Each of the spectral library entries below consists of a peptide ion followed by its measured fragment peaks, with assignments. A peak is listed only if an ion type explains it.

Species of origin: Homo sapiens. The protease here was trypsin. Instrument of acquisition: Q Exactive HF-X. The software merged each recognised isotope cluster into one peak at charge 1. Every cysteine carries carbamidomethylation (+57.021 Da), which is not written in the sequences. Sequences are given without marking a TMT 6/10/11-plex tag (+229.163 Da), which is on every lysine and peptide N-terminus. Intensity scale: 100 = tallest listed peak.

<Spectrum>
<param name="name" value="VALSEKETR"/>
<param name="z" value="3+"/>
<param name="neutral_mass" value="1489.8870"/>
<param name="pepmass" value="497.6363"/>
<MZ>102.055 112.087 158.093 175.119 230.171 276.167 301.245 329.240 400.277 513.361 1086.696 1162.664 1187.744 1215.739 1490.897</MZ>
<I>7 7 11 49 100 38 9 10 14 9 14 13 13 17 89</I>
<annotation>"Imm-E" "Imm-R-NH3" "y1-NH3" "y1" "intact tag" "y2" "a1" "b1" "b2" "b3" "b6" "y8" "a7" "b7" "parent"</annotation>
</Spectrum>
Chance of being right: 99%

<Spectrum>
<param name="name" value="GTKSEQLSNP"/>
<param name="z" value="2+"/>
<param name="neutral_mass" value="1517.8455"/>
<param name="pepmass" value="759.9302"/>
<MZ>116.071 202.083 213.087 230.114 230.171 693.395 702.400 745.499 832.531 933.578 961.574 1061.638 1089.633 1202.718 1261.755 1271.738 1289.750 1386.770 1518.854</MZ>
<I>17 5 7 4 27 7 32 6 5 13 40 36 100 49 18 21 40 15 19</I>
<annotation>"y1" "int SN" "y2-NH3" "y2" "intact tag" "b9-H2O(2+)" "b9(2+)" "b3" "b4" "a5" "b5" "a6" "b6" "b7" "a8" "b8-H2O" "b8" "b9-NH3" "parent"</annotation>
</Spectrum>
Chance of being right: 99%

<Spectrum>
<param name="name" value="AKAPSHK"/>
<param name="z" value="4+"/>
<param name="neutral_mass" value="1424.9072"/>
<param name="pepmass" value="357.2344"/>
<MZ>110.071 230.171 257.171 329.737 376.276 513.334 701.508 729.503 885.592 895.576 913.585</MZ>
<I>100 81 29 34 74 10 58 77 38 16 34</I>
<annotation>"Imm-H" "intact tag" "y2(2+)" "b2(2+)" "y1" "y2" "a3" "b3" "a5" "b5-H2O" "b5"</annotation>
</Spectrum>
Chance of being right: 95%